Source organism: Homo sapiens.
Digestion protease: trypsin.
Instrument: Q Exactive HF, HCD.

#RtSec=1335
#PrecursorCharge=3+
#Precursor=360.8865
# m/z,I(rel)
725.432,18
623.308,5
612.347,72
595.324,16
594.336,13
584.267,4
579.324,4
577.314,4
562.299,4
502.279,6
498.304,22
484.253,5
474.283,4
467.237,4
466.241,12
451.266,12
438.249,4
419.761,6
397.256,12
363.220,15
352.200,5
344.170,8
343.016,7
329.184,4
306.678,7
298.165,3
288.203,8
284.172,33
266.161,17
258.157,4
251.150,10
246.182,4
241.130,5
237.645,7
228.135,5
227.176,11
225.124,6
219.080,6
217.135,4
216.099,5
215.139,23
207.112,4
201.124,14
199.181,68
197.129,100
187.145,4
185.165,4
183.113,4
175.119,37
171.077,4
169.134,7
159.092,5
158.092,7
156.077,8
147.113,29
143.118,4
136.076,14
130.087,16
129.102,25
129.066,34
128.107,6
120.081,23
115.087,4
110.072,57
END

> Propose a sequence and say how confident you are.
EILINTLHK, very strong

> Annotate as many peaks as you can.
612.347 y5; 110.072 immonium H; 284.172 y2; 147.113 y1; 129.102 y1-H2O; 215.139 a2; 498.304 y4; 725.432 y6; 266.161 y2-H2O; 130.087 y1-NH3; 595.324 y5-NH3; 363.220 y6^2; 594.336 y5-H2O; 466.241 internal-NTLH; 397.256 y3; 306.678 y5^2; 419.761 y7^2; 225.124 b2-H2O; 352.200 internal-TLH; 329.184 internal-INT; 298.165 y5-NH3^2

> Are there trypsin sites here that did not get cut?
There are none.

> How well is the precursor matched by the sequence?
The calculated value is m/z 360.8852, and the resulting error is +3.5 ppm.